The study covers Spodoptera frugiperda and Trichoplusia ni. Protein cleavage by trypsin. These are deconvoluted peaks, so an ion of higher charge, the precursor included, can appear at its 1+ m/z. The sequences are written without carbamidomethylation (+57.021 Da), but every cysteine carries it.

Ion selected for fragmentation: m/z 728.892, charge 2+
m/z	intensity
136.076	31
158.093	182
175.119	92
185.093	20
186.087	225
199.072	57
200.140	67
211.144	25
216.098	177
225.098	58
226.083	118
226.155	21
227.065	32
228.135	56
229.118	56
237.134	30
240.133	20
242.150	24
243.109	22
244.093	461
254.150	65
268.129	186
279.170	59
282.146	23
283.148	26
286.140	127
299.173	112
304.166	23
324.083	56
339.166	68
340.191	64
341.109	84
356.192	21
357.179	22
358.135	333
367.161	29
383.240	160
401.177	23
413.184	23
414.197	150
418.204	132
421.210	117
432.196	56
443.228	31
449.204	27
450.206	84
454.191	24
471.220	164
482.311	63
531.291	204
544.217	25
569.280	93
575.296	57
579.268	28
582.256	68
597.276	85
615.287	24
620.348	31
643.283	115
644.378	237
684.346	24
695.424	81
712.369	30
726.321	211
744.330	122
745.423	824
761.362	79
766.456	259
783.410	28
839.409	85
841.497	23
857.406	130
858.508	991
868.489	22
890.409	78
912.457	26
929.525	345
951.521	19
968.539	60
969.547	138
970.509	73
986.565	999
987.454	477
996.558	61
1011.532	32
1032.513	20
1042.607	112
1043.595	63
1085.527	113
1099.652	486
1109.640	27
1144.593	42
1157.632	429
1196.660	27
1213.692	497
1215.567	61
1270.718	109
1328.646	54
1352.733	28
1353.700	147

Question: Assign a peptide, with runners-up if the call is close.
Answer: NENLQLTLLNER
Confidence: confident, 99%

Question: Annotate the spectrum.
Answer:
158.093	y1-NH3
175.119	y1
200.140	int NL-CO
216.098	a2
226.083	b2-H2O
227.065	b2-NH3
228.135	int NL
242.150	int LQ
244.093	b2
304.166	y2
339.166	int ENL-H2O
341.109	b3-NH3
356.192	int NLQ
357.179	int ENL
358.135	b3
401.177	y3-NH3
418.204	y3
443.228	a4
454.191	b4-NH3
471.220	b4
531.291	y4
582.256	b5-NH3
644.378	y5
712.369	b6
745.423	y6
858.508	y7
969.547	y8-NH3
986.565	y8
1099.652	y9
1196.660	y10-NH3
1213.692	y10